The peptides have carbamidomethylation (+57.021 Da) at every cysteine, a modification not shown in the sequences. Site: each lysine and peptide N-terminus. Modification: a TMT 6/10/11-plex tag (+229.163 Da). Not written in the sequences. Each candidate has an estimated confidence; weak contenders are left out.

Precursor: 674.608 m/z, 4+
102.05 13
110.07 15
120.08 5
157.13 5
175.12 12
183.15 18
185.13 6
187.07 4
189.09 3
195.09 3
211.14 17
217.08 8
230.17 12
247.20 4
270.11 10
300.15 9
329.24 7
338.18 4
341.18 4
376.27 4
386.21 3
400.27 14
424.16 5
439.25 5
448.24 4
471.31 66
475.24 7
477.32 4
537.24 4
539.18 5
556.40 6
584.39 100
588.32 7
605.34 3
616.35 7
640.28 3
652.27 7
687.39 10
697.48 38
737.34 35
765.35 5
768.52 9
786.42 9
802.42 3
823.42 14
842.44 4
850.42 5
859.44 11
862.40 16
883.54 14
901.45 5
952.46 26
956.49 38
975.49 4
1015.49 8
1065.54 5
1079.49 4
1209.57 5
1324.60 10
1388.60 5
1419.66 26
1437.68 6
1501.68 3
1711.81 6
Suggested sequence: VAAILADTPLIDGHNDIPW[+3.9949]QM[+15.9949]R (very likely, 85%)
Mods: oxidation to kynurenine on W19 and oxidation on M21; Molecular formula: C116[13C]4H192N31[15N]O36S; Calculated mass: 2694.4002 Da; Intensity explained: 66%; Backbone bonds with an ion: 15 of 21; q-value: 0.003; Species: Nematostella vectensis
Matched peaks: 110.07 is imm. H, 157.13 is int AI-28, 175.12 is y1, 183.15 is int PL-28, 185.13 is int AI, 187.07 is int AD, 189.09 is int DT-28, 195.09 is int GH, 211.14 is int PL, 217.08 is int DT, 230.17 is tag ion, 300.15 is int LAD, 329.24 is b1, 386.21 is y3-64, 400.27 is b2, 424.16 is int DGHN, 439.25 is int PLID, 471.31 is b3, 556.40 is a4, 584.39 is b4, 640.28 is y4, 697.48 is b5, 737.34 is y5, 768.52 is b6, 786.42 is y6-64, 850.42 is y6, 883.54 is b7, 901.45 is y7-64, 1015.49 is y8-64, 1079.49 is y8, 1209.57 is y10-64, 1324.60 is y11-64, 1388.60 is y11, 1437.68 is y12-64, 1501.68 is y12, 1711.81 is y14

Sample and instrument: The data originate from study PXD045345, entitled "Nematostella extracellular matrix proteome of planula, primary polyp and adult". The sample derives from Nematostella vectensis. Sample conditions: material: decellularized mesoglea (extracellular matrix). Digestion protease: trypsin. Analysis was carried out on Q Exactive.